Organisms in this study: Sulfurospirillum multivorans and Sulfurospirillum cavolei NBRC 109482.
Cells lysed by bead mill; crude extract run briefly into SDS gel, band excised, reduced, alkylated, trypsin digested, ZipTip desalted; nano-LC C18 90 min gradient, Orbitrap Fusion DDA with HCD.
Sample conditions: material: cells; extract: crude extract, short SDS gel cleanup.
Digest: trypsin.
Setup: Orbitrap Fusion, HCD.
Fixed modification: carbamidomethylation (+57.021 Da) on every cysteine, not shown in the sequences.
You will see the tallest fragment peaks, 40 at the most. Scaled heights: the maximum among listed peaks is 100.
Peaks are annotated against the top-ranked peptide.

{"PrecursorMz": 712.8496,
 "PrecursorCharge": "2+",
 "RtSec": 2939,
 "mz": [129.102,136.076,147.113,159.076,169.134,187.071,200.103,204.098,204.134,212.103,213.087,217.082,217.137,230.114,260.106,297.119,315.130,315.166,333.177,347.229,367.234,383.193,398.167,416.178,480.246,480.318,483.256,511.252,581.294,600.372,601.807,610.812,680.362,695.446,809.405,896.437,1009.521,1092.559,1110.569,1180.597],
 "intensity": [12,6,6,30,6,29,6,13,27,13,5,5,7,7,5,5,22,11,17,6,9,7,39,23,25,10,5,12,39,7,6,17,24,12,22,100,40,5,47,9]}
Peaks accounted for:
y1 147.113
y2 204.134
y3 333.177
y4 480.246
y5 581.294
y6 680.362
y7 809.405
y8 896.437
y9 1009.521
y10 1110.569
b2 187.071
b3 315.130
b4 416.178
y1-H2O 129.102
y3-H2O 315.166
y10-H2O 1092.559
y11-H2O^2+ 610.812
b3-H2O 297.119
b4-H2O 398.167
b5-H2O 511.252
a2 159.076
AQ internal 200.103
QT-H2O internal 212.103
SE internal 217.082
QT internal 230.114
Candidate sequences:
- DAQTLSEVTFEGK (99%)
Modifications: none; Calculated mass: 1423.6831 Da; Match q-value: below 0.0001; Organism: Sulfurospirillum multivorans